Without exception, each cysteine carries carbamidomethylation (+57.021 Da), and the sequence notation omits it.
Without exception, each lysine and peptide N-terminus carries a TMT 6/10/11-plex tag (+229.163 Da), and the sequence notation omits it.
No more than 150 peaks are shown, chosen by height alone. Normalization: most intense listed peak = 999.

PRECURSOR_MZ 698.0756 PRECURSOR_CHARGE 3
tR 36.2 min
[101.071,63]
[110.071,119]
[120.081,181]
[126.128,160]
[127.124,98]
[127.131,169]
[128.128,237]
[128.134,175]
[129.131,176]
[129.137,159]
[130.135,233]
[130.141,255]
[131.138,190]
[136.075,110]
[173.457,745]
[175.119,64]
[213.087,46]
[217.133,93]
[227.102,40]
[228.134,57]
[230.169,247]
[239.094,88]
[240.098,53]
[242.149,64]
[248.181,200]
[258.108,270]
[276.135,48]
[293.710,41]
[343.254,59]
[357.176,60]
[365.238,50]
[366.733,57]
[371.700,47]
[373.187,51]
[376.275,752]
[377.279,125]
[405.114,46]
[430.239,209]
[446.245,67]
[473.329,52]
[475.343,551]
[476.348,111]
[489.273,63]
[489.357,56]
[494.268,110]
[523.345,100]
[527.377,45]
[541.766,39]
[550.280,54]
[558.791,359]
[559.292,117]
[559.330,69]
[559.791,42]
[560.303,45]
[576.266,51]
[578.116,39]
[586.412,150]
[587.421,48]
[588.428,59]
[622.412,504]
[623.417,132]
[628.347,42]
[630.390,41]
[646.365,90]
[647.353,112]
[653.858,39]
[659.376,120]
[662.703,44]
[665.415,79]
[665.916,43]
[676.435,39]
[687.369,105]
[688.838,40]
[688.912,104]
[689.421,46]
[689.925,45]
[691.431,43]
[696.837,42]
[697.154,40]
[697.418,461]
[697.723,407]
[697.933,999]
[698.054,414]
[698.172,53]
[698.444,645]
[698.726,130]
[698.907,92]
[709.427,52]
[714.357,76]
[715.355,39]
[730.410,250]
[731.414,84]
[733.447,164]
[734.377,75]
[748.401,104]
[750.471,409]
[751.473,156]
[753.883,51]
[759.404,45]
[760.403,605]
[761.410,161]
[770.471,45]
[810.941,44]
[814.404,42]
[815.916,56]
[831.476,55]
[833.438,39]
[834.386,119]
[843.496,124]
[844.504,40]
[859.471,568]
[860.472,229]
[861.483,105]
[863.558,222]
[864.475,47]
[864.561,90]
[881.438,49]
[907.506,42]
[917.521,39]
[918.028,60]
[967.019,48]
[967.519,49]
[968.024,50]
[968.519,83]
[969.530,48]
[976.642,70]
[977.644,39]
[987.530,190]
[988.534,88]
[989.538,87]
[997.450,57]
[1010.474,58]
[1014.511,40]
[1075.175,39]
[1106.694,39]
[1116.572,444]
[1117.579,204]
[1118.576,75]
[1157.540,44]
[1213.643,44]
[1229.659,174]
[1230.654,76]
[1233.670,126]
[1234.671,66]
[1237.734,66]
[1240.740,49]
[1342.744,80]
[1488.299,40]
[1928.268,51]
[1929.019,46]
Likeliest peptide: TDLSNVQELLQFVK
ID confidence: near certain
Runners-up: n/a
Error: +3.3 ppm | Cleavages seen: 12 of 13 | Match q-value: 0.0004 | Protein match: Protein O-glucosyltransferase 1 (POGLUT1, Q8NBL1) | Location: 316-329
What each peak is: 376.275 y1, 760.403 b5, 859.471 b6, 475.343 y2, 622.412 y3, 1116.572 b8, 750.471 y4, 258.108 internal QE, 130.141 reporter ion, 230.169 intact tag, 128.128 reporter ion, 130.135 reporter ion, 860.472 b6 isotope, 863.558 y5, 1117.579 b8 isotope, 131.138 reporter ion, 987.530 b7, 120.081 immonium F, 129.131 reporter ion, 128.134 reporter ion, 1229.659 b9, 127.131 reporter ion, 733.447 y4-17, 761.410 b5 isotope, 126.128 reporter ion, 129.137 reporter ion, 751.473 y4 isotope, 623.417 y3 isotope, 377.279 y1 isotope, 476.348 y2 isotope, 861.483 b6 2nd isotope, 127.124 reporter ion, 646.365 b4, 864.561 y5 isotope, 988.534 b7 isotope, 989.538 b7 2nd isotope, 1342.744 b10, 1230.654 b9 isotope, 1118.576 b8 2nd isotope, 976.642 y6, 559.330 b3, 446.245 b2, 242.149 internal LQ, 101.071 immonium Q, 357.176 internal VQE, 228.134 internal VQ, 831.476 a6, 240.098 internal QE-18, 276.135 internal QF, 628.347 b4-18, 977.644 y6 isotope

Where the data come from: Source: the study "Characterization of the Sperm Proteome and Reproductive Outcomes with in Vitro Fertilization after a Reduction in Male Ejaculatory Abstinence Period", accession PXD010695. Sample from Homo sapiens. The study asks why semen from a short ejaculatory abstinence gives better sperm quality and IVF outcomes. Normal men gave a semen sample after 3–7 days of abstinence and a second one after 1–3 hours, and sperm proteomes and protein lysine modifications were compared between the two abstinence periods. Protease used: trypsin. Which instrument and fragmentation? Orbitrap Fusion and HCD.